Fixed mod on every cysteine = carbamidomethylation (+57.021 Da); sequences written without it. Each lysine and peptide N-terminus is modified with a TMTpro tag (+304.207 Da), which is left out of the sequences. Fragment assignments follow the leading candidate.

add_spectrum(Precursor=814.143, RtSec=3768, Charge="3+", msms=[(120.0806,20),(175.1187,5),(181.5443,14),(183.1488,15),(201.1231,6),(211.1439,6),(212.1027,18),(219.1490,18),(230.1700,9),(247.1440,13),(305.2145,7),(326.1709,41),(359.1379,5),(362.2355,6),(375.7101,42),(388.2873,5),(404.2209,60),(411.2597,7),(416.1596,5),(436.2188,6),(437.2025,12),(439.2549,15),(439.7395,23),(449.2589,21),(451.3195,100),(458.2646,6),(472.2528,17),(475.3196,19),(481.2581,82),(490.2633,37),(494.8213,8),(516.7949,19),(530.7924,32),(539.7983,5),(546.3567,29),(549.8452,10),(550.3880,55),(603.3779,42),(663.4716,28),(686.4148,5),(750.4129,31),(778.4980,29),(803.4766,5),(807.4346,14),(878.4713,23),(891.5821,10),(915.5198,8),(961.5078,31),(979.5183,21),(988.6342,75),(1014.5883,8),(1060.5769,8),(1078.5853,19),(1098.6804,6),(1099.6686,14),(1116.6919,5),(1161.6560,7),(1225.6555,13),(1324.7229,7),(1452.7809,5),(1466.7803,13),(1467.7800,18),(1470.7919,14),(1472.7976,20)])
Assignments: 120.0806 [F immonium], 183.1488 [internal-PL-CO], 201.1231 [internal-TV], 211.1439 [internal-PL], 219.1490 [internal-VF-CO], 247.1440 [internal-VF], 305.2145 [intact tag], 326.1709 [internal-PLD], 362.2355 [b1], 439.2549 [internal-PLDL], 451.3195 [y1], 472.2528 [internal-FVQP], 475.3196 [b2], 494.8213 [y6++], 546.3567 [b3], 549.8452 [y7-H2O++], 550.3880 [y2], 603.3779 [b4], 663.4716 [y3], 686.4148 [b5-CH4SO], 750.4129 [b5], 778.4980 [y4], 807.4346 [b6], 878.4713 [b7], 891.5821 [y5], 915.5198 [b8-CH4SO], 961.5078 [b8-H2O], 979.5183 [b8], 988.6342 [y6], 1014.5883 [b9-CH4SO], 1060.5769 [b9-H2O], 1078.5853 [b9], 1098.6804 [y7-H2O], 1099.6686 [y7-NH3], 1116.6919 [y7], 1161.6560 [b10-CH4SO], 1225.6555 [b10], 1324.7229 [b11], 1452.7809 [b12]
Potential peptides: {"GLAGM[Oxidation]GATVFVQPLDLVK": "very high"}
Mods: oxidation on M5
Chemical formula: C99[13C]14H188N22[15N]4O30S
Calculated monoisotopic mass: 2439.4056 Da
Share of listed intensity explained: 62%
Bond coverage: 17 of 17
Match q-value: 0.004
From protein: Mitochondrial 2-oxoglutarate/malate carrier protein (Slc25a11, Q9CR62)
Residues: 29-46
Neutral mass: 2439.407 Da
Specificity: one end was not made by the enzyme

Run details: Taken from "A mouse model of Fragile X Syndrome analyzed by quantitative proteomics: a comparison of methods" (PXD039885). Source species: Mus musculus. Experimental condition: material: cerebellum; tmt mix: wild type and Fmr1 knockout. Protein cleavage by trypsin. Mass spectrometer Orbitrap Eclipse, fragmentation HCD.